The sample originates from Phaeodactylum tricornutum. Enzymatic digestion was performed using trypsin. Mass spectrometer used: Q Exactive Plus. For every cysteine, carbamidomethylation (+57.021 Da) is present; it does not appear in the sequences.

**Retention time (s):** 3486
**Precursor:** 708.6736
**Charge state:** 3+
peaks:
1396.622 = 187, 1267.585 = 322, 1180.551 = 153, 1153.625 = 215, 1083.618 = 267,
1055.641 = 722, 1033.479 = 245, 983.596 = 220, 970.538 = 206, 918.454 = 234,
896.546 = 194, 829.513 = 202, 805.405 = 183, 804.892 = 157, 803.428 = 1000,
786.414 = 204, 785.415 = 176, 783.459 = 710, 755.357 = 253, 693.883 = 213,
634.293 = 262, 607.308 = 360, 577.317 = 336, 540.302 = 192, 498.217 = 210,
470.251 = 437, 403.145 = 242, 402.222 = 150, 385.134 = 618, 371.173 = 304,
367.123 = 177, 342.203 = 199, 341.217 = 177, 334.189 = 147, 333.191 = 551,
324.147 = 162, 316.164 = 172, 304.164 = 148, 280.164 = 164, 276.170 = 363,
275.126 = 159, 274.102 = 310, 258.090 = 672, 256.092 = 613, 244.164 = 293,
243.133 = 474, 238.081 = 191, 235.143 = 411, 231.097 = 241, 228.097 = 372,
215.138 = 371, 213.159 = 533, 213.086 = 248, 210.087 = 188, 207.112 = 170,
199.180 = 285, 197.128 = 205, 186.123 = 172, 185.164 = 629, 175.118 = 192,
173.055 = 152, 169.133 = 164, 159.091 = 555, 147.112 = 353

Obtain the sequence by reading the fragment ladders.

The 3+ precursor ion, m/z 708.6736, has neutral mass 2122.999 Da.

y series (read from the C-terminus; start 19.018, water plus a proton):
y1 147.112: +128.094 = K
y2 333.191: +186.079 = W
y3 470.251: +137.060 = H
y4 607.308: +137.057 = H
y6 803.428: +196.120 = maybe P + V; order not shown
y7 918.454: +115.026 = D
y8 1033.479: +115.025 = D
y9 1180.551: +147.072 = F
y10 1267.585: +87.034 = S
y11 1396.622: +129.037 = E
Interval from the last y ion to the full peptide (MH+): 727.38 = an unread stretch

The b series goes from the N-terminus, and its starting value is a proton (1.007):
b2 173.055: +172.048 = maybe D + G; order not shown
b3 274.102: +101.047 = T
b4 403.145: +129.043 = E

Across the two ladders, b 403.145 to the complement of y 1396.622: 325.25 = an unread stretch

Putting the steps together: [172.048]TE[325.25]ESFDD[196.120]HHWK. This is not a full sequence.

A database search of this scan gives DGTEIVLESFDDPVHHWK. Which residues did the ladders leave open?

- DG: calculated 172.048, observed 172.048
- IVL: calculated 325.237, observed 325.25
- PV: calculated 196.121, observed 196.120
Calculated mass 2122.996 Da; observed 2122.999 Da.

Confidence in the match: 99%
Fragment assignments: 147.112: y1, 159.091: imm(W), 169.133: internal PV-CO, 173.055: b2, 185.164: internal IV-CO, 197.128: internal PV, 213.086: internal DP, 213.159: internal IV, 215.138: internal EI-CO, 231.097: internal TE, 243.133: internal EI, 256.092: b3-H2O, 274.102: b3, 275.126: internal HH, 316.164: y2-NH3, 324.147: internal HW, 333.191: y2, 334.189: internal PVH, 342.203: internal EIV, 385.134: b4-H2O, 402.222: y6^2+, 403.145: b4, 470.251: y3, 498.217: b5-H2O, 607.308: y4, 634.293: y10^2+, 755.357: y12^2+, 803.428: y6, 804.892: y13^2+, 918.454: y7, 1033.479: y8, 1180.551: y9, 1267.585: y10, 1396.622: y11